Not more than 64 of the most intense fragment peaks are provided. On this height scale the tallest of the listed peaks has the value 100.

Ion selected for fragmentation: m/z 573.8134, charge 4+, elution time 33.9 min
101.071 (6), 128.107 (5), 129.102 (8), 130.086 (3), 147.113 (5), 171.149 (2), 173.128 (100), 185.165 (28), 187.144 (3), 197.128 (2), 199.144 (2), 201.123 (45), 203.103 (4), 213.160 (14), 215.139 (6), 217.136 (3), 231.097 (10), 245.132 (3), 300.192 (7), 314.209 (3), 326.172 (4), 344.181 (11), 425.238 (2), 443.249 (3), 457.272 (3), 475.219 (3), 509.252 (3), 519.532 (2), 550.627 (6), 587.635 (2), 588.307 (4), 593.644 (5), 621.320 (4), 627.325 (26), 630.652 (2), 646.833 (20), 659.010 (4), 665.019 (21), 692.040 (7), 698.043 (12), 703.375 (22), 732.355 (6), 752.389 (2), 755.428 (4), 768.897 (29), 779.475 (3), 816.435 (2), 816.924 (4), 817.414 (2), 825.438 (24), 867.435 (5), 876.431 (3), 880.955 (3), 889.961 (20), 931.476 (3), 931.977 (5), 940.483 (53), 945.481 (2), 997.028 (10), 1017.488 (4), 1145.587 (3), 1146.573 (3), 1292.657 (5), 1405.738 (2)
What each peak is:
- 147.113: y1+
- 732.355: y8+
- 1017.488: y10+
- 509.252: y10++
- 1145.587: y11+
- 1292.657: y12+
- 646.833: y12++
- 1405.738: y13+
- 703.375: y13++
- 768.897: y14++
- 825.438: y15++
- 550.627: y15+++
- 889.961: y16++
- 593.644: y16+++
- 940.483: y17++
- 627.325: y17+++
- 997.028: y18++
- 665.019: y18+++
- 698.043: y19+++
- 201.123: b2+
- 300.192: b3+
- 129.102: y1-H2O+
- 130.086: y1-NH3+
- 816.435: y15-H2O++
- 816.924: y15-NH3++
- 880.955: y16-H2O++
- 931.476: y17-H2O++
- 931.977: y17-NH3++
- 173.128: a2+
- 171.149: internal-VV-CO
- 185.165: internal-VL-CO
- 187.144: internal-LT-CO
- 197.128: internal-LT-H2O
- 199.144: internal-VV
- 203.103: internal-TE-CO
- 213.160: internal-VL
- 215.139: internal-LT
- 217.136: internal-LM-CO
- 231.097: internal-TE
- 245.132: internal-LM
- 314.209: internal-VLT
- 326.172: internal-LTE-H2O
- 344.181: internal-LTE
- 443.249: internal-VLTE
- 475.219: internal-TELM
Possible sequences:
#1 TVVLTELMIFKERPGAASSDK | 0.99
Modified residues: none
Formula: C101H170N26O32S
Calculated monoisotopic mass: 2291.2195 Da
Precursor mass error: +2.2 ppm
Cleavages seen: 12 of 20
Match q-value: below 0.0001
Precursor neutral mass: 2291.224 Da
Order not shown by the fragments: T1-V2, E12-R13, P14-D20

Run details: The origin of the sample is Akkermansia muciniphila ATCC BAA-835. Conditions of this sample: strain: MucT (ATCC BAA-835); material: cells; medium: basal medium; treatment: vehicle control; time: 21 h. Peptides were produced with trypsin as the protease. MS/MS on Orbitrap Exploris 480, fragmentation by HCD.